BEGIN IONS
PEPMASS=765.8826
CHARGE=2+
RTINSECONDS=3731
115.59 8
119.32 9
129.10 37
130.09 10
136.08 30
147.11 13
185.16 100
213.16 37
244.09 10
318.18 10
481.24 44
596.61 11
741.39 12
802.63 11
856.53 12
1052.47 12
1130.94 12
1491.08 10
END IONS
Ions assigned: 147.11 is y(1) +K, 318.18 is y(3) +GN, 481.24 is y(4) +Y, 741.39 is y(6) +FI, 213.16 is b(2) +VL, 129.10 is y(1)-18, 130.09 is y(1)-17, 185.16 is a(2), 244.09 is int EN, 136.08 is imm. Y
Sequences that fit:
1) VLENGNYFIYGNK | 0.90
Mods: none; Formula: C71H103N17O21; Theoretical neutral mass: 1529.7514 Da; Intensity explained: 78%; Organism: Helicobacter pylori; Measured neutral mass: 1529.751 Da

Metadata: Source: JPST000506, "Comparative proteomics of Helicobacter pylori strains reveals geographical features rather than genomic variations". Experimental condition: organism: Helicobacter pylori. The protease here was trypsin.